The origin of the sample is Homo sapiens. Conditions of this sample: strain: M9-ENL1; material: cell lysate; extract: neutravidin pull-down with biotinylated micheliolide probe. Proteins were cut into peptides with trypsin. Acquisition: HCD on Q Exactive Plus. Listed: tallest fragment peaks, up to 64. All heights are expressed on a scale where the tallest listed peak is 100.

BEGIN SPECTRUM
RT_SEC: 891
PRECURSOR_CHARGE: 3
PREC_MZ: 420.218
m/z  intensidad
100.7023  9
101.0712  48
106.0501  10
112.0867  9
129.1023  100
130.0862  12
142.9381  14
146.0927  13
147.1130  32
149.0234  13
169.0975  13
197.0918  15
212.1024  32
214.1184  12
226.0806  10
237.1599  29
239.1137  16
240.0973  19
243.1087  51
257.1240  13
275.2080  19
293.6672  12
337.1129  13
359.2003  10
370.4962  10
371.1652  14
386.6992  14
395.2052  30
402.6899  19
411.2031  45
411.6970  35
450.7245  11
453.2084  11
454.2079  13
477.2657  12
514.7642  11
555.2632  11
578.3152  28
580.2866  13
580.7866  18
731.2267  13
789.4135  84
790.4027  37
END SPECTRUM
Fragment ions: 147.11 (y1); 275.21 (y2); 477.27 (y4); 578.32 (y5); 789.41 (y7); 395.21 (y7^2); 580.29 (y10^2); 214.12 (b2); 129.10 (y1-18); 130.09 (y1-17); 386.70 (y7-17^2); 450.72 (y8-17^2); 197.09 (b2-17); 453.21 (b4-17); 371.17 (internal-NQQ); 101.07 (imm Q); 580.79 (y10^2 13C)
Putative peptide: VNQQPNTSDKK (very strong, 99%)
Modifications: none; Molecular formula: C51H87N17O20; Bonds covered: 7 of 10; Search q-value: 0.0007; Order taken from the database: P5-N6, S8-D9